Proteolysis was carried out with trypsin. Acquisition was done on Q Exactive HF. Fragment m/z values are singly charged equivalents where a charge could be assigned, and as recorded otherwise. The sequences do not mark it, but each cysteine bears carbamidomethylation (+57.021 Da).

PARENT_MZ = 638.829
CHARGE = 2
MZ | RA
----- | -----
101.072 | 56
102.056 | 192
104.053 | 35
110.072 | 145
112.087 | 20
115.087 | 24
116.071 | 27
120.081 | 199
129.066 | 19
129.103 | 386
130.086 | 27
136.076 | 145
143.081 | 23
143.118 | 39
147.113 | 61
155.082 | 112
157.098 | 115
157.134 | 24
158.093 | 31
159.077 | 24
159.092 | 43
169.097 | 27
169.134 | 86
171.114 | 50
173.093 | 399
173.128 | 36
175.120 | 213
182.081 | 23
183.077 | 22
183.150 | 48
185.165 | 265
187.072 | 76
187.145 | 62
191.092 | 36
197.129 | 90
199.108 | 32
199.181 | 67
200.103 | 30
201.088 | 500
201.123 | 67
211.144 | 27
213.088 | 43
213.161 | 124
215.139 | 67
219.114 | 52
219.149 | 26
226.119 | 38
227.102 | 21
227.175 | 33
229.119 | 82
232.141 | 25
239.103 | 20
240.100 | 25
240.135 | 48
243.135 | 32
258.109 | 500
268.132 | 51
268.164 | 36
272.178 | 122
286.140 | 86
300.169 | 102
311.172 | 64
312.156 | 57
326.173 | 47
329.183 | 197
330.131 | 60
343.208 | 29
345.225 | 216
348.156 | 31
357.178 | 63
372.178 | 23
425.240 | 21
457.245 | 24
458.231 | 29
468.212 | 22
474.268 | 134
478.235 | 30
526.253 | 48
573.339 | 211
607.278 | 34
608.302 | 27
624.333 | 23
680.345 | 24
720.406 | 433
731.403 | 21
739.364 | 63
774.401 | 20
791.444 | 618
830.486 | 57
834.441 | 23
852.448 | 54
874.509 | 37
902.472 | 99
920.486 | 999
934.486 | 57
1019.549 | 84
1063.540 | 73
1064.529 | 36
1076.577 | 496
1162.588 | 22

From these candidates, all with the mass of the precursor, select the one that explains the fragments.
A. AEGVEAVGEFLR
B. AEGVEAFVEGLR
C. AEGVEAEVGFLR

AEGVEAFVEGLR, labeled B. The b and y ions that match come to 9 for A, 12 for B and 9 for C.

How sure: 0.99
Fragment annotation: 920.49 (y8), 791.44 (y7), 201.09 (b2), 258.11 (b3), 1076.58 (y10), 720.41 (y6), 173.09 (a2), 129.10 (internal-GV-CO), 345.23 (y3), 175.12 (y1), 573.34 (y5), 120.08 (immonium F), 329.18 (a4), 102.06 (immonium E), 474.27 (y4), 157.10 (internal-GV), 902.47 (y8-H2O), 286.14 (internal-EGV), 1019.55 (y9), 229.12 (internal-VE), 187.07 (internal-EG), 201.12 (internal-VE-CO), 357.18 (b4), 219.11 (internal-AF), 268.13 (internal-EGV-H2O), 171.11 (internal-GL), 143.12 (internal-GL-CO), 348.16 (internal-EAF), 158.09 (y1-NH3), 240.10 (b3-H2O), 457.25 (y4-NH3), 159.08 (internal-EG-CO), 468.21 (b5-H2O), 183.08 (b2-H2O), 112.09 (immonium R-NH3)